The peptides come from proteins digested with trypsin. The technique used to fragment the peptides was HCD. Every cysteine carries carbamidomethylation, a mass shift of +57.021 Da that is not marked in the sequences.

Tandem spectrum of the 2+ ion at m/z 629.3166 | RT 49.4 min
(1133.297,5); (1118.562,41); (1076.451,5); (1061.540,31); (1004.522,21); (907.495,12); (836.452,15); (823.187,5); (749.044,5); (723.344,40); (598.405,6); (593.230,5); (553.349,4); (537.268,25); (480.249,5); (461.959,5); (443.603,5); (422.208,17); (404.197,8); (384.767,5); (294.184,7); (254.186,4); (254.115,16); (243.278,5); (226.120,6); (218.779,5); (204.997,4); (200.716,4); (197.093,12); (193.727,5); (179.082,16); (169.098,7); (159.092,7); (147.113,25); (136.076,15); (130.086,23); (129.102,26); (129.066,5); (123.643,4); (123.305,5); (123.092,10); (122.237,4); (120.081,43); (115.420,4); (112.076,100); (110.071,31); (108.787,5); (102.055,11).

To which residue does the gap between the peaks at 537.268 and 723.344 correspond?
The gap equals 186.076 and corresponds to tryptophan (W), which has a residue mass of 186.079.

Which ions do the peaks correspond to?
m/z 147.113: y1
m/z 294.184: y2
m/z 480.249: y4
m/z 537.268: y5
m/z 723.344: y6
m/z 1004.522: y9
m/z 1061.540: y10
m/z 1118.562: y11
m/z 197.093: b2
m/z 254.115: b3
m/z 422.208: b5
m/z 129.102: y1-H2O
m/z 130.086: y1-NH3
m/z 179.082: b2-H2O
m/z 404.197: b5-H2O
m/z 112.076: a1
m/z 169.098: a2
m/z 226.120: a3
m/z 120.081: imm(F)
m/z 159.092: imm(W)

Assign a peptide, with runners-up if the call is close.
(+42.01)-PGGPALWGDAFK - 99%

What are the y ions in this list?
y1, y2, y4, y5, y6, y9, y10 and y11.